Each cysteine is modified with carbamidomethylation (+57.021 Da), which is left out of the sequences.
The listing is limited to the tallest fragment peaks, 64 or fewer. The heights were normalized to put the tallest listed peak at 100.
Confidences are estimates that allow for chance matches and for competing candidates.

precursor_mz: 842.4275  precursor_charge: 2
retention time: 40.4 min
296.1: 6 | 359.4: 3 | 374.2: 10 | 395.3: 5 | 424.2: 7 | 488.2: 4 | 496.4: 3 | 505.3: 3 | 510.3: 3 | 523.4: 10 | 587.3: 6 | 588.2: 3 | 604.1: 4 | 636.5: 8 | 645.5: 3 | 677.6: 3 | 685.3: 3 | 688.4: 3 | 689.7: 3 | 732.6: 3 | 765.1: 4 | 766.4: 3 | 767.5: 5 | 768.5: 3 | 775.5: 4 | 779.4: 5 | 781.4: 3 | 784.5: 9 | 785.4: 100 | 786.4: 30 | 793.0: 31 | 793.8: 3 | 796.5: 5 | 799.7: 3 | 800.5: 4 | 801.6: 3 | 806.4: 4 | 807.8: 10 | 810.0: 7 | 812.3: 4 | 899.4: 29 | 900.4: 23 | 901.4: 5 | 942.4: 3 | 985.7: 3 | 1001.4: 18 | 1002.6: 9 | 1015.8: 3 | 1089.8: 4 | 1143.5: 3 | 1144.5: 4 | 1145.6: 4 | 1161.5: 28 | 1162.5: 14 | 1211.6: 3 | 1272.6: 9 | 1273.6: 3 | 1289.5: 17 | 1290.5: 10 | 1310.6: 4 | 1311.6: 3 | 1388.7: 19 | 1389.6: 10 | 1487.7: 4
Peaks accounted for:
  296.1 b3
  374.2 y3
  395.3 b4
  505.3 b5-H2O
  523.4 b5
  587.3 y5
  588.2 y5 iso1
  636.5 y11-H2O++
  688.4 y6
  766.4 b7-H2O
  784.5 b7
  785.4 y7
  786.4 y7 iso1
  793.0 y14++
  899.4 b8
  1001.4 y9
  1002.6 y9 iso1
  1143.5 y10-H2O
  1144.5 y10-NH3
  1145.6 y10-NH3 iso1
  1161.5 y10
  1162.5 y10 iso1
  1211.6 b11
  1272.6 y11-NH3
  1273.6 y11-NH3 iso1
  1289.5 y11
  1290.5 y11 iso1
  1310.6 b12
  1311.6 b12 iso1
  1388.7 y12
  1389.6 y12 iso1
  1487.7 y13
Proposed peptide: VPVVQCTDPTNVAQR (99%)
Modifications: only the fixed ones | Explained intensity: 74% | Bonds covered: 12 of 14 | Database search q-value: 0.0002 | Source protein: Serine/threonine-protein phosphatase (TCDM_07271, V5BAC7) | Taxon: Trypanosoma cruzi | Precursor neutral mass: 1682.840 Da | Residues whose order the peaks leave open: A13-R15

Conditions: The sample is from Trypanosoma cruzi Dm28c. Recorded for this sample: strain: Dm28c; genotype: wild type. Digestion enzyme: trypsin. The instrument was LTQ Orbitrap XL ETD. Expect fragment mass errors of up to 0.5 m/z.